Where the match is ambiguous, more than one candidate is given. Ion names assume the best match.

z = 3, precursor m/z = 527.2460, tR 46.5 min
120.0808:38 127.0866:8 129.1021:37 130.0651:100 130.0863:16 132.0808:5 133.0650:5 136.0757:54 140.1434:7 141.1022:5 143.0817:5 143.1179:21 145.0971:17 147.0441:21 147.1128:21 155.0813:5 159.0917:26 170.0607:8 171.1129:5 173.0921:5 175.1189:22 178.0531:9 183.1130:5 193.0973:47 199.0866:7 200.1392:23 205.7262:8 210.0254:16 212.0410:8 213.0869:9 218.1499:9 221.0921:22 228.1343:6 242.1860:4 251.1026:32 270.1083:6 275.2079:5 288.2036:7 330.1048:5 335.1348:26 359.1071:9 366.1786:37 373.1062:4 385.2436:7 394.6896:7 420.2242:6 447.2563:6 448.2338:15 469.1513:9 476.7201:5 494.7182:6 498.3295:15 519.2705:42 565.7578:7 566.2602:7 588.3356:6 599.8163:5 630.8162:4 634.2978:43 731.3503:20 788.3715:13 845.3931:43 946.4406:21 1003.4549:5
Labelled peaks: {"127.0866": "int GP-CO", "136.0757": "imm(Y)", "155.0813": "int GP", "159.0917": "imm(W)", "175.1189": "y1", "193.0973": "a2", "200.1392": "int NI-CO", "213.0869": "int PD", "221.0921": "b2", "228.1343": "int NI", "270.1083": "int GPD", "288.2036": "y2", "335.1348": "b3", "366.1786": "y6 2+", "394.6896": "y7 2+", "448.2338": "y3", "519.2705": "y4", "634.2978": "b5", "731.3503": "y6", "788.3715": "y7", "845.3931": "y8", "946.4406": "b9"}
Suggested sequence: GYNIWTGGPDAC[Carbamidomethyl]LR (high, 90%)
Mods: carbamidomethylation on C12; Molecular formula: C69H102N20O21S; Theoretical neutral mass: 1578.7249 Da; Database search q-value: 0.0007; From protein: Transducin-like enhancer protein 6 (TLE6, Q9H808); Residues: 431-444; Organism: Homo sapiens

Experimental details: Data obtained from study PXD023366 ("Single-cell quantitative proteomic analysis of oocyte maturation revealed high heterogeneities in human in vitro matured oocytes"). Sampled organism(s): Homo sapiens. Single oocytes lysed in RapiGest, reduced with DTT, alkylated with iodoacetamide, digested with trypsin, desalted on StageTips; label-free LC-MS/MS on a Q Exactive HF. Conditions of this sample: material: oocyte (single cell); time: metaphase II; treatment: in vitro maturation. Proteins were subjected to digestion with trypsin. Instrument and fragmentation method: Q Exactive HF, HCD.